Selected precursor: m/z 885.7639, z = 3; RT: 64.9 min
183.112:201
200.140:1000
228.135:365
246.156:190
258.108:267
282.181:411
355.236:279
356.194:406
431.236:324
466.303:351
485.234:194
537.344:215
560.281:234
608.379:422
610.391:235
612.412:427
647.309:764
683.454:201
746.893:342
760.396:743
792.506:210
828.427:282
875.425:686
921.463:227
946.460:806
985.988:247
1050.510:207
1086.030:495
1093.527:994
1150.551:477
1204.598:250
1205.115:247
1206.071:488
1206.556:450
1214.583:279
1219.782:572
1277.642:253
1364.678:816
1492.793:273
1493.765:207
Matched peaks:
- 431.236: y(4)
- 560.281: y(5)
- 647.309: y(6)
- 760.396: y(7)
- 875.425: y(8)
- 946.460: y(9)
- 1093.527: y(10)
- 1277.642: y(11)
- 1364.678: y(12)
- 1492.793: y(13)
- 746.893: y(13)++
- 828.427: y(14)++
- 921.463: y(15)++
- 985.988: y(16)++
- 1050.510: y(17)++
- 1086.030: y(18)++
- 1150.551: y(19)++
- 1214.583: y(20)++
- 228.135: b(2)
- 356.194: b(3)
- 485.234: b(4)
- 1206.071: y(20)-NH3++
- 200.140: a(2)
- 258.108: int QE
Interpretation: NLQEAEEWYKSK[Propionyl]FADLSEAANR (prob. 85%); or something unlisted (prob. 15%)
PTMs: propionylation on K12 | Molecular formula: C117H175N31O40 | Calculated monoisotopic mass: 2654.2613 Da | Precursor error: +3.2 ppm | Explained intensity: 70% | Cleavages seen: 17 of 21 | Protein match: Vimentin (VIM, P08670) | Residues: 283-304 | Taxon: Homo sapiens | Measured neutral mass: 2654.270 Da

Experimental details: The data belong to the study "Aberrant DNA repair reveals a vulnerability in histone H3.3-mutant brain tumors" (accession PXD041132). The sample was obtained from Homo sapiens. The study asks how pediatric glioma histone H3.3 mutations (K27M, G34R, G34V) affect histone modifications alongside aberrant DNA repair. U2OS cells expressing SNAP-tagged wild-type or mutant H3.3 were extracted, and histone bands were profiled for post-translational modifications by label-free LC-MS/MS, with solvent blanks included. Sample details: strain: U2OS; material: cells (histone gel bands from total extract). For digestion, trypsin was used. Precursors were fragmented using HCD; instrument: Q Exactive HF.